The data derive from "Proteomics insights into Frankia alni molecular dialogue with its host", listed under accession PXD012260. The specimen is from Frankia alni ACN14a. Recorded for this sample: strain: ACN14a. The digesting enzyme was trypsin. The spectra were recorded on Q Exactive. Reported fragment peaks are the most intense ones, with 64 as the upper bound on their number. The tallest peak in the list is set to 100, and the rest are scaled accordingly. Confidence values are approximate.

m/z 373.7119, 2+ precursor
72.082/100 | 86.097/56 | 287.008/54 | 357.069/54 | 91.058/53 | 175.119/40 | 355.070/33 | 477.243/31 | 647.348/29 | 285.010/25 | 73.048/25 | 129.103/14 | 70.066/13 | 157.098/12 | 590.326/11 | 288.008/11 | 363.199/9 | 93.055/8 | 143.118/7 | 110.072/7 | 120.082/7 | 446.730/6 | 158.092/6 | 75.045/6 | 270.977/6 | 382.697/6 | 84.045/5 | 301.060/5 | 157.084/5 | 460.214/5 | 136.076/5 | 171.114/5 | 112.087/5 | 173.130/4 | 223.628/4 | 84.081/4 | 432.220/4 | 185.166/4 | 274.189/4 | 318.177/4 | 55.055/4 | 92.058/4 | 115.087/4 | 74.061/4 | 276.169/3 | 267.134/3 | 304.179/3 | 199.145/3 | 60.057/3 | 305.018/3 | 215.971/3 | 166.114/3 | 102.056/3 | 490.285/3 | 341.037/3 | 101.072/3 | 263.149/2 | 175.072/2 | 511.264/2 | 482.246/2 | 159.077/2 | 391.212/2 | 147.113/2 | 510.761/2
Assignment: VGLNSTR
Match confidence: near certain
Modified residues: none
Formula: C30H55N11O11
Calculated mass: 745.4083 Da
Precursor error: +1.3 ppm
Share of listed intensity explained: 44%
Bonds covered: 6 of 6
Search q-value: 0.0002
Species: Frankia alni
Measured neutral mass: 745.409 Da
Residues the ladder does not order: none
Assignments: [(72.08, "immonium V"), (86.10, "immonium L/I"), (175.12, "y1"), (477.24, "y4"), (647.35, "y6"), (129.10, "a2"), (157.10, "b2"), (590.33, "y5"), (363.20, "y3"), (143.12, "internal-GL-CO"), (158.09, "y1-NH3"), (460.21, "y4-NH3"), (171.11, "internal-GL"), (112.09, "immonium R-NH3"), (74.06, "immonium T"), (276.17, "y2")]